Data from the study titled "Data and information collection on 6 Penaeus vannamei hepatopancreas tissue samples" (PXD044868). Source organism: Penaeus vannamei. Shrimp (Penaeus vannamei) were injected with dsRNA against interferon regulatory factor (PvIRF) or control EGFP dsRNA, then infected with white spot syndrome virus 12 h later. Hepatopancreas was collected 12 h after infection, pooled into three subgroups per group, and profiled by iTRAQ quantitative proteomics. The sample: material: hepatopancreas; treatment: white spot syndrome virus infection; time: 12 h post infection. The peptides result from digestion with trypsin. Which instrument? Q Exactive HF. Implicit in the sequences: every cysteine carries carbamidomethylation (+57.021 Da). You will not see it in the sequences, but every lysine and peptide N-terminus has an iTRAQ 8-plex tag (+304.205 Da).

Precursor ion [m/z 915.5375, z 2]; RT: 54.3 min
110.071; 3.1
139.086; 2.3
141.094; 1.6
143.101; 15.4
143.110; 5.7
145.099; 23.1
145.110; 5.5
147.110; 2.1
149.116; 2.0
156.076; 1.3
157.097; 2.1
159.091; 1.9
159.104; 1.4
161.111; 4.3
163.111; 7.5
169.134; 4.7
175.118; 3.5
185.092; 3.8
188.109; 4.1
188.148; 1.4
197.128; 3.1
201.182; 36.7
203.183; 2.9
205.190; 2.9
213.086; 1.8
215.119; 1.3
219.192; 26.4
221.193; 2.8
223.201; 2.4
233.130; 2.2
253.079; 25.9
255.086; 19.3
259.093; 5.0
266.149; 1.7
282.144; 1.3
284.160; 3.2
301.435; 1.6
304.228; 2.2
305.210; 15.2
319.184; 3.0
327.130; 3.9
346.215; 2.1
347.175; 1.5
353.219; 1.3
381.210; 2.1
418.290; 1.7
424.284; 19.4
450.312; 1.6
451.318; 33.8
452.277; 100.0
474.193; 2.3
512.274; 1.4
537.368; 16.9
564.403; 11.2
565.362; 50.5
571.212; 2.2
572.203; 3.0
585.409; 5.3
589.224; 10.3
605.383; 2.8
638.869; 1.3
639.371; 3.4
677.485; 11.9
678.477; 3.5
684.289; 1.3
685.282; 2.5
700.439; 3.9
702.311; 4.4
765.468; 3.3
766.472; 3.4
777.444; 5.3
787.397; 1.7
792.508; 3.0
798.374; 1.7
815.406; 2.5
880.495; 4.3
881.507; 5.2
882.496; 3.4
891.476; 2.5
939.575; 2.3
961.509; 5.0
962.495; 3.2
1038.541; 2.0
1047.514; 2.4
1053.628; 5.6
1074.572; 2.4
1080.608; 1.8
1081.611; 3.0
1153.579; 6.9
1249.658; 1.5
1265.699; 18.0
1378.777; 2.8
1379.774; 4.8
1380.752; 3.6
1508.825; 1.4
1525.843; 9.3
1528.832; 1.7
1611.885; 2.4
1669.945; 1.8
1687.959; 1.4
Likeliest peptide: FIPDNFDLLK
P(correct): 99%
Mods: only the fixed ones | Chemical formula: C73[13C]14H136N18[15N]2O22 | Calculated monoisotopic mass: 1829.0548 Da | Mass error: +3.1 ppm | Explained intensity: 50% | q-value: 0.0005 | Protein match: Nardilysin (C7M84_009199, A0A423T7L1) | Neutral mass: 1829.060 Da
Fragment annotation: PD-CO internal = 185.092, PD internal = 213.086, cleaved tag = 305.210, PDN internal = 327.130, a1 = 424.284, y1 = 451.318, b1 = 452.277, PDNF internal = 474.193, a2 = 537.368, y2 = 564.403, b2 = 565.362, PDNFD internal = 589.224, y3 = 677.485, PDNFDL internal = 702.311, b4 = 777.444, y4 = 792.508, b5 = 891.476, y5 = 939.575, b6 = 1038.541, y6 = 1053.628, b7 = 1153.579, b8-NH3 = 1249.658, y8 = 1265.699, y9 = 1378.777, b9 = 1379.774